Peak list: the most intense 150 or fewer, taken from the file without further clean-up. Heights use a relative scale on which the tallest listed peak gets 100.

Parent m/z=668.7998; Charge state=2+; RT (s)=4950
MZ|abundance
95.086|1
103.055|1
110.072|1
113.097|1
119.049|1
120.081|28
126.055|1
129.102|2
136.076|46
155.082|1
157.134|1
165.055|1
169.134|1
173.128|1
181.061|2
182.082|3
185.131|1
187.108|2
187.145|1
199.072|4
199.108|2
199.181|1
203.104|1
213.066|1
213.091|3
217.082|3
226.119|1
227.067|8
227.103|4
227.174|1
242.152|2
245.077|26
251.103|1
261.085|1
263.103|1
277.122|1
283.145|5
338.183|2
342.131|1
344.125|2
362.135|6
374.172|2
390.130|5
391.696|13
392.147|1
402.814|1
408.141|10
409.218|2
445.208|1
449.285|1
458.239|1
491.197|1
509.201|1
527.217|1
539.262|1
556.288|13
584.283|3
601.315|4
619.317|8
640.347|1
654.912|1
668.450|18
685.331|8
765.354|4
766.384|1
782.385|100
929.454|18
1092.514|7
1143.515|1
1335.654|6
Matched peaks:
ion	m/z
y1 +Y	182.082
y2 +R	338.183
y3 +A	409.218
y4 +F	556.288
y5 +E	685.331
y6 +P	782.385
y6²⁺	391.696
y7 +F	929.454
y8 +Y	1092.514
b2 +ED	245.077
b3 +Y	408.141
y4-NH3	539.262
y6-NH3	765.354
b2-H2O	227.067
b3-H2O	390.130
a2	217.082
internal-PE-CO	199.108
internal-PE	227.103
internal-FPE	374.172
internal-PEFA	445.208
internal-PEFAR	601.315
Imm-F	120.081
Imm-Y	136.076
First choice: EDYFPEFARY - 0.99
Modified residues: none | Matched intensity: 77% | Backbone bonds with an ion: 8 of 9 | Protein match: Guanine nucleotide-binding protein G(s) subunit alpha isoforms short (GNAS, P63092) | Protein positions: 309-318 | Species: Homo sapiens | Precursor neutral mass: 1335.585 Da | Order taken from the database: E1-D2

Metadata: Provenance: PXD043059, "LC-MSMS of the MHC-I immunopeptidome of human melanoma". The sample under study is from Homo sapiens. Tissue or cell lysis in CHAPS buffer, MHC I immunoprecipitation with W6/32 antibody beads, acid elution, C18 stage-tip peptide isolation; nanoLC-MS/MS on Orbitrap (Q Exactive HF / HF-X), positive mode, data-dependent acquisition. No protease was added before measurement.